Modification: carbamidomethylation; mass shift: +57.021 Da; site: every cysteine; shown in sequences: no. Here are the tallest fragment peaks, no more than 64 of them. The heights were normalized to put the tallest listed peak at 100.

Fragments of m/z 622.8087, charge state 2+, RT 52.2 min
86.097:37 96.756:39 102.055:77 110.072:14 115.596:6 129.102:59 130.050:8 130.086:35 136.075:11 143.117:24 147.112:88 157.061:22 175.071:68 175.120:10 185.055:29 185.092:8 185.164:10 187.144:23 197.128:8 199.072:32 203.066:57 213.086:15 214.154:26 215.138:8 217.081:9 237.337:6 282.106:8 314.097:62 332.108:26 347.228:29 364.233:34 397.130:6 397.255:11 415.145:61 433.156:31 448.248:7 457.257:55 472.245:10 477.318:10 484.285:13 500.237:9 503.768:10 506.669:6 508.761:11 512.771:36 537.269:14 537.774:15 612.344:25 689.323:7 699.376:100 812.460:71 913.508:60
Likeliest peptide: DSETLSQHSIK
Match probability: 99%
Formula: C51H85N15O21
Theoretical neutral mass: 1243.6044 Da
Precursor mass error: -1.3 ppm
Explained intensity: 77%
Bonds covered: 8 of 10
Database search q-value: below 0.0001
From protein: Ubiquilin (TRIADDRAFT_63757, B3RS95)
Position in protein: 59-69
Neutral mass: 1243.603 Da
Stretches of unproven order: D1-S2, S9-I10
What each peak is: immonium L/I = 86.10, immonium E = 102.06, immonium H = 110.07, y(1)-H2O = 129.10, y(1)-NH3 = 130.09, y(1) = 147.11, a(2) = 175.07, b(2)-H2O = 185.06, internal TL-CO = 187.14, internal TL-H2O = 197.13, internal SE-H2O = 199.07, b(2) = 203.07, internal TL = 215.14, internal SE = 217.08, b(3)-H2O = 314.10, b(3) = 332.11, y(3) = 347.23, b(4)-H2O = 415.15, b(4) = 433.16, y(8)-H2O++ = 448.25, y(8)++ = 457.26, y(4) = 484.29, y(9)-H2O++ = 512.77, y(5) = 612.34, y(6) = 699.38, y(7) = 812.46, y(8) = 913.51

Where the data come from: Taxon: Trichoplax sp. H2. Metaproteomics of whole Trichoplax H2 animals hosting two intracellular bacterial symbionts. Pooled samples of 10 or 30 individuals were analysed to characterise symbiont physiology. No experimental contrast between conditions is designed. Digestion: trypsin. Spectra from Q Exactive, fragmentation method HCD.